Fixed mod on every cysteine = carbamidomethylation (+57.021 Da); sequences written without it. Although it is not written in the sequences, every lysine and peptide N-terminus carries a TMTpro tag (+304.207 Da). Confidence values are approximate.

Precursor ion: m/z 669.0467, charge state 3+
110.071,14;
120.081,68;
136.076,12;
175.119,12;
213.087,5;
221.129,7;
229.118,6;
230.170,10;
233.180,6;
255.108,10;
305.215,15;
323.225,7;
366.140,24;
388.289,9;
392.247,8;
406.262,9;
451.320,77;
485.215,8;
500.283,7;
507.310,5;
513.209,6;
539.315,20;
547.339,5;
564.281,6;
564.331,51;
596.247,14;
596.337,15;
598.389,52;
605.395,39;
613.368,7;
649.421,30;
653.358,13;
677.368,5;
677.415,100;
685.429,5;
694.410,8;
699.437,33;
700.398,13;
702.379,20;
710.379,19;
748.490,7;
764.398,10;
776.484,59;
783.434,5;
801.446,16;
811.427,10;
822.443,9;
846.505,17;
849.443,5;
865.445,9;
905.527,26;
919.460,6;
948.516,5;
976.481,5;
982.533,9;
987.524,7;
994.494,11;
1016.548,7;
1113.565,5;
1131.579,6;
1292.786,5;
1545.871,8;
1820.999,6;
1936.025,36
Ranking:
#1 TTGIVETH(ox)FTFK, 90%
Mods: oxidation on H8; Elemental formula: C80[13C]14H147N17[15N]4O26; Order not shown by the fragments: none
Fragment assignments: 110.071 -> immonium H | 120.081 -> immonium F | 229.118 -> internal VE | 255.108 -> internal TH(ox) | 305.215 -> cleaved tag | 406.262 -> b1 | 451.320 -> y1 | 500.283 -> y5++ | 507.310 -> b2 | 564.331 -> b3 | 598.389 -> y2 | 649.421 -> a4 | 677.415 -> b4 | 699.437 -> y3 | 748.490 -> a5 | 776.484 -> b5 | 846.505 -> y4 | 905.527 -> b6 | 982.533 -> y5-NH3

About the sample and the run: The sample analysed here came from Rattus norvegicus. Experimental condition: material: hippocampus; time: aged (70 weeks old at start); tmt mix: ethanol gavage and water gavage rats; fraction: 10. Cleavage enzyme: trypsin. Tandem mass spectra were obtained on Q Exactive HF.